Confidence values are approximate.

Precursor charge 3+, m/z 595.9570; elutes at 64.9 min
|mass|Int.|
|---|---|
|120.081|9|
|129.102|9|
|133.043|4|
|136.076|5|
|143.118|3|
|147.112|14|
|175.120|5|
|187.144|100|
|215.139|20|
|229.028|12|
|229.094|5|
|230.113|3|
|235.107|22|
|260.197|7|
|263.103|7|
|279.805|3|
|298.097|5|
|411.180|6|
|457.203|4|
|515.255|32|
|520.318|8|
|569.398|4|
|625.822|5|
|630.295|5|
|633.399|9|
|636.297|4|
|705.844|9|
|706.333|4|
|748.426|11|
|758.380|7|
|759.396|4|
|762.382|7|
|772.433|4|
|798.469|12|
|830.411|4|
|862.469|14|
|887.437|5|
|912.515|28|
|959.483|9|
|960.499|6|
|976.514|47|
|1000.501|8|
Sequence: DFIC(cam)HLLEKDPNER, probability 0.99
Calculated monoisotopic mass: 1784.8516 Da
Matched intensity: 27%
Backbone bonds with an ion: 9 of 13
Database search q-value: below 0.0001
Organism: Homo sapiens
Measured neutral mass: 1784.849 Da
Order taken from the database: D1-F2, H5-L6, P11-E13
Peak labels: 120.081 imm. F | 133.043 imm. C(cam) | 175.120 y1 | 235.107 a2 | 263.103 b2 | 411.180 int IC(cam)H | 515.255 y4 | 625.822 y10^2 | 630.295 y5 | 636.297 b10^2 | 705.844 y11^2 | 758.380 y6 | 762.382 y12^2 | 887.437 y7 | 1000.501 y8
Probable co-eluting peptide: TLNNDIM(ox)LIK (2+), giving 147.112 y1 | 215.139 b2 | 260.197 y2 | 520.318 y4 | 633.399 y5 | 748.426 y6 | 862.469 y7 | 976.514 y8

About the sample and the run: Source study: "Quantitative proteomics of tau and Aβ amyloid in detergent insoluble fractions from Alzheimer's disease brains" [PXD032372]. Organism: Homo sapiens. Digestion enzyme: trypsin. The mass spectrometer used was Orbitrap Eclipse, with HCD as the fragmentation method.